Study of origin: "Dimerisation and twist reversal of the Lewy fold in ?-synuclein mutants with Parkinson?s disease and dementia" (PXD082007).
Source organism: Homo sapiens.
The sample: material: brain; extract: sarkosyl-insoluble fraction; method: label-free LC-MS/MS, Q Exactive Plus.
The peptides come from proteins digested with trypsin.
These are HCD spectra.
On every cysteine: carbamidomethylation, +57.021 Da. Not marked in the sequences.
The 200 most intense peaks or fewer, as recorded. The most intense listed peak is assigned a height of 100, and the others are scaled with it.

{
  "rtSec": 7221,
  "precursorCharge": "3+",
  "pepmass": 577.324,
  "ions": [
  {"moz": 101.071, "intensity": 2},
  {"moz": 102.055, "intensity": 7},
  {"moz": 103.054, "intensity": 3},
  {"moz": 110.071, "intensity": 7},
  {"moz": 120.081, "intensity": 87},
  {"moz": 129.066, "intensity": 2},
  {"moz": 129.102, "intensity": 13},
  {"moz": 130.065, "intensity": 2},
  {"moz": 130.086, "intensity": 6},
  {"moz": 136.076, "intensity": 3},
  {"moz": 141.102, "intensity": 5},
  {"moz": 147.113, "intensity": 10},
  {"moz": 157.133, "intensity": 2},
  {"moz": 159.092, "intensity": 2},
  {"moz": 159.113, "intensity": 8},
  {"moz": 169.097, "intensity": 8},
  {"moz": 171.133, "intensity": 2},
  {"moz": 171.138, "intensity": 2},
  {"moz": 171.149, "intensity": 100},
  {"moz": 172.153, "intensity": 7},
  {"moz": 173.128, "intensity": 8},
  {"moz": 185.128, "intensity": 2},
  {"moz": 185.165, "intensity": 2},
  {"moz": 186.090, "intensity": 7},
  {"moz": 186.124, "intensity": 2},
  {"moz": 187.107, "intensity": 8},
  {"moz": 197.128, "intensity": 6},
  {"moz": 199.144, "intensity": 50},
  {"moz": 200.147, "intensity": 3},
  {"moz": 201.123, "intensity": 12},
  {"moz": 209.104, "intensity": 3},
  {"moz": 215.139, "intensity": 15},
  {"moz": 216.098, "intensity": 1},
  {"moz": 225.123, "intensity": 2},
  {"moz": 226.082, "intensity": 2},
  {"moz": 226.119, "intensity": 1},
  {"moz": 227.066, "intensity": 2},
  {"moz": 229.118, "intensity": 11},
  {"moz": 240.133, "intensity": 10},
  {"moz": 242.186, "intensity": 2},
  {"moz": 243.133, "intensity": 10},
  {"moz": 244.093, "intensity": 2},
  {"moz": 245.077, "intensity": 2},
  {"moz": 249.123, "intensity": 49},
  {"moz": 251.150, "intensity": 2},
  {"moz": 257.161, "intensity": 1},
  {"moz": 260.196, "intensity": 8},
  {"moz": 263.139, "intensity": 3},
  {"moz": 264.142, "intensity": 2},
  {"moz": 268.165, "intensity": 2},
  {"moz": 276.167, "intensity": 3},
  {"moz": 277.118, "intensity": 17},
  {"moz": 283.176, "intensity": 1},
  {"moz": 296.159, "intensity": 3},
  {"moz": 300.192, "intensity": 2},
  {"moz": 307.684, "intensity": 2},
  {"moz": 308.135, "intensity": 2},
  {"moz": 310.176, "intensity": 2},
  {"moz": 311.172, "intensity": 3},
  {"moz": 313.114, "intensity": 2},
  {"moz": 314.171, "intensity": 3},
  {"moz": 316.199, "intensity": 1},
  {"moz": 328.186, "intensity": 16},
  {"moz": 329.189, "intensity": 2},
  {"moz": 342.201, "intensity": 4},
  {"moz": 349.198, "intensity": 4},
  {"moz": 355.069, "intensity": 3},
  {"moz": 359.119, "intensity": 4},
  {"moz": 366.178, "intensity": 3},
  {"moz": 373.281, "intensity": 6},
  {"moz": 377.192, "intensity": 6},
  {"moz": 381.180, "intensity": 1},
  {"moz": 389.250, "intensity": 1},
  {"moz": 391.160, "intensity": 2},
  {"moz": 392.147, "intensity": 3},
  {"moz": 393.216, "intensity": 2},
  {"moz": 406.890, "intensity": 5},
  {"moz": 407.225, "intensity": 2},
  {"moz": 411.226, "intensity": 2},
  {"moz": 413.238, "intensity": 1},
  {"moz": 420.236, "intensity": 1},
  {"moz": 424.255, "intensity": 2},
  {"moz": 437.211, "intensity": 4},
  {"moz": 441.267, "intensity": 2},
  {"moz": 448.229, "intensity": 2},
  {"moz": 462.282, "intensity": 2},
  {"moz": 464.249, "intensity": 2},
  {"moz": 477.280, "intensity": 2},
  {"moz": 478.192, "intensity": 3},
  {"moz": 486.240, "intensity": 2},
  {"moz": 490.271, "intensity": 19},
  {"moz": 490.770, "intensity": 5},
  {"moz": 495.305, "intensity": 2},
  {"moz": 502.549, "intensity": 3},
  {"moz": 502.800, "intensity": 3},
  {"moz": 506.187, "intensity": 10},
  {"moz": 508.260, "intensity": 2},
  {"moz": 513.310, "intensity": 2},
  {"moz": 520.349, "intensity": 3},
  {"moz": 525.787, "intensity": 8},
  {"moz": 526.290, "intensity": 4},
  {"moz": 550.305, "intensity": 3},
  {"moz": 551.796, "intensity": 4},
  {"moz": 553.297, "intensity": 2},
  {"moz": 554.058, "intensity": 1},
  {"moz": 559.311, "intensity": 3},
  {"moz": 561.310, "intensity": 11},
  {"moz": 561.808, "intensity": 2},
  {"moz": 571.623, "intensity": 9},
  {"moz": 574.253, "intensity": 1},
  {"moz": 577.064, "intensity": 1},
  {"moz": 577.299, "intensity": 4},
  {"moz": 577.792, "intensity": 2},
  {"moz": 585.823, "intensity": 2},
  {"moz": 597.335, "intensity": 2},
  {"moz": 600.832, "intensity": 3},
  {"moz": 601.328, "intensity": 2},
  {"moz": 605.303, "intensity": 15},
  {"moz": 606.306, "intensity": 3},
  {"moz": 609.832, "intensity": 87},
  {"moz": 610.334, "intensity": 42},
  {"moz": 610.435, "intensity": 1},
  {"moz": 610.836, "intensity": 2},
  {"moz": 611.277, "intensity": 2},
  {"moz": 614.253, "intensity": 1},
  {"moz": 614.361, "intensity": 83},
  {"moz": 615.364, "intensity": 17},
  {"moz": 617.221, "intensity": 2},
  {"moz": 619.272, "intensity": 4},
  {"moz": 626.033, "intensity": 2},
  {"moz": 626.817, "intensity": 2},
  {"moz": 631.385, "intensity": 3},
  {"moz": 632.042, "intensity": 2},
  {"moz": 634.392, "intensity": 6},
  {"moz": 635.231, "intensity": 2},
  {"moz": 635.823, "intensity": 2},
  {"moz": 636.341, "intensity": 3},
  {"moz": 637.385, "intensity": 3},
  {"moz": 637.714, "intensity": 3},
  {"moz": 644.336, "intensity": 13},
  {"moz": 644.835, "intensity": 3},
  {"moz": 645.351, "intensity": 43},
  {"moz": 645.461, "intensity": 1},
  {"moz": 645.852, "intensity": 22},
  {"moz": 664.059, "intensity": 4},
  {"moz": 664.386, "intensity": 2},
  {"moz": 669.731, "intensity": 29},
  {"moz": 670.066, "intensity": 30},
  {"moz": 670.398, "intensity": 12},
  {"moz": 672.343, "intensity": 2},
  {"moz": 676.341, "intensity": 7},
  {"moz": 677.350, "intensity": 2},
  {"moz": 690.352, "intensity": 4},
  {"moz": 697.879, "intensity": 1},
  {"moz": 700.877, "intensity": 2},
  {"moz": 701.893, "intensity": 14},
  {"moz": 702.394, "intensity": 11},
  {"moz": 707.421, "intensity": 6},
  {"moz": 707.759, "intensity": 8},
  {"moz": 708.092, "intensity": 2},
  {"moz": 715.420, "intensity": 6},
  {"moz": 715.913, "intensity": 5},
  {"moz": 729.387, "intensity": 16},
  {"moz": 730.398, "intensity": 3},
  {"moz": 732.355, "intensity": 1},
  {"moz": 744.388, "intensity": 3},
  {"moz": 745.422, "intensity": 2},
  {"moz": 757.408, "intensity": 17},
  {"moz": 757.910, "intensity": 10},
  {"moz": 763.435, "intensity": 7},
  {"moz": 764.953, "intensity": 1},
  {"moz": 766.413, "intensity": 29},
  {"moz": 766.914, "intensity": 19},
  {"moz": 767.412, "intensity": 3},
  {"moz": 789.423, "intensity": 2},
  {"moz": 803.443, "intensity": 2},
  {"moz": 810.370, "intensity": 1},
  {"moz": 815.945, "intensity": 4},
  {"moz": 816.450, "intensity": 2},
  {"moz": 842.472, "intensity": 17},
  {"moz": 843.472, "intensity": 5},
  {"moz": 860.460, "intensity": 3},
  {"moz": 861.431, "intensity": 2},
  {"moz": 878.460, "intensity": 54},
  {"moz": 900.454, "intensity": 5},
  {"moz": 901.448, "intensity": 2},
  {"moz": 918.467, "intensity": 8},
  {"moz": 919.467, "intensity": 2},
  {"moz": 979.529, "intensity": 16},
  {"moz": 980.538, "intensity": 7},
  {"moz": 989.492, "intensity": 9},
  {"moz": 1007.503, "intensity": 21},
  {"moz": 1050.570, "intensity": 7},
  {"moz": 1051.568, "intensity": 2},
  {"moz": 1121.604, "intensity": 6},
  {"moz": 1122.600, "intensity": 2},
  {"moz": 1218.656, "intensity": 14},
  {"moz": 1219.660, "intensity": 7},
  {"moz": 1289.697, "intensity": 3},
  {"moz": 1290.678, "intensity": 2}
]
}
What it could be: {"VVEIAPAAHLDPQLRT": 0.99}
Modifications: none | Monoisotopic mass: 1728.9523 Da | Matched intensity: 57% | From protein: Pyruvate carboxylase, mitochondrial (PC, P11498) | Position in protein: 274-289 | Neutral mass: 1728.950 Da
Peak annotations:
* 276.167 = y(2)
* 389.250 = y(3)
* 614.361 = y(5)
* 307.684 = y(5)++
* 729.387 = y(6)
* 842.472 = y(7)
* 979.529 = y(8)
* 490.271 = y(8)++
* 1050.570 = y(9)
* 525.787 = y(9)++
* 1121.604 = y(10)
* 561.310 = y(10)++
* 1218.656 = y(11)
* 609.832 = y(11)++
* 1289.697 = y(12)
* 645.351 = y(12)++
* 701.893 = y(13)++
* 766.413 = y(14)++
* 815.945 = y(15)++
* 199.144 = b(2)
* 328.186 = b(3)
* 441.267 = b(4)
* 102.055 = y(1)-H2O
* 186.124 = y(3)-H2O++
* 597.335 = y(5)-NH3
* 600.832 = y(11)-H2O++
* 636.341 = y(12)-H2O++
* 757.408 = y(14)-H2O++
* 310.176 = b(3)-H2O
* 171.149 = a(2)
* 300.192 = a(3)
* 141.102 = internal AP-CO
* 157.133 = internal IA-CO
* 169.097 = internal AP
* 185.128 = internal IA
* 201.123 = internal VE-CO
* 209.104 = internal AH
* 215.139 = internal EI-CO
* 225.123 = internal EI-H2O
* 226.119 = internal PQ
* 229.118 = internal VE
* 240.133 = internal APA
* 243.133 = internal EI
* 251.150 = internal HL
* 296.159 = internal EIA-H2O
* 311.172 = internal APAA
* 314.171 = internal EIA
* 342.201 = internal VEI
* 366.178 = internal HLD
* 377.192 = internal PAAH
* 411.226 = internal EIAP
* 413.238 = internal VEIA
* 437.211 = internal AHLD
* 495.305 = internal PQLR
* 605.303 = internal PAAHLD
* 101.071 = imm Q
* 110.071 = imm H
* 172.153 = a(2) iso1
* 200.147 = b(2) iso1
* 329.189 = b(3) iso1
* 490.770 = y(8)++ iso1
* 526.290 = y(9)++ iso1
* 561.808 = y(10)++ iso1
* 601.328 = y(11)-H2O++ iso1
* 606.306 = internal PAAHLD iso1
* 610.334 = y(11)++ iso1
* 610.836 = y(11)++ iso2
* 615.364 = y(5) iso1
* 645.852 = y(12)++ iso1
* 702.394 = y(13)++ iso1
* 757.910 = y(14)-H2O++ iso1
* 766.914 = y(14)++ iso1
* 767.412 = y(14)++ iso2
* 816.450 = y(15)++ iso1
* 843.472 = y(7) iso1
* 980.538 = y(8) iso1
* 1051.568 = y(9) iso1
* 1122.600 = y(10) iso1
* 1219.660 = y(11) iso1